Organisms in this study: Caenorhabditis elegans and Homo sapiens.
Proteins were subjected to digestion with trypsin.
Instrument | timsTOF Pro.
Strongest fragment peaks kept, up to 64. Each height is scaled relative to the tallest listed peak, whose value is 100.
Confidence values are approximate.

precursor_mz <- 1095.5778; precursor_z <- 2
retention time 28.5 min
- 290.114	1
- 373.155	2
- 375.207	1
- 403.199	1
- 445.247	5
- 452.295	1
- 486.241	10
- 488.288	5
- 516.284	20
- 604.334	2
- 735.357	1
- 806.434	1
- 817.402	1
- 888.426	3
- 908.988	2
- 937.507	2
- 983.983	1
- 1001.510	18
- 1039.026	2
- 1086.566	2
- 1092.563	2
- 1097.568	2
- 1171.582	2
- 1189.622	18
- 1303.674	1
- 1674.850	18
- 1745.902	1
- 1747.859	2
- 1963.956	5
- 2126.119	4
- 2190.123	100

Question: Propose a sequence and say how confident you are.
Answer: ILM(ox)AAPGM(ox)AIPPFIMNTLEK (0.98)

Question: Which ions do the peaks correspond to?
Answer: 290.114 int. M(ox)AA, 373.155 int. APGM(ox), 403.199 int. LM(ox)AA, 445.247 b4, 488.288 a5, 516.284 b5, 604.334 y5, 735.357 y6, 817.402 b8, 888.426 b9, 937.507 b10-64, 1001.510 b10, 1039.026 y19(2+), 1086.566 precursor-18(2+), 1092.563 y9, 1189.622 y10, 1674.850 y15, 1745.902 y16, 1963.956 y18, 2190.123 precursor

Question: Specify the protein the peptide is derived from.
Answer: Sideroflexin-1 (SFXN1, Q9H9B4, Homo sapiens), residues 234 to 253.

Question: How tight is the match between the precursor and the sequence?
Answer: The computed m/z is 1095.5722; the error is therefore +5.1 ppm.

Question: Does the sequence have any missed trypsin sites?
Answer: The peptide contains none.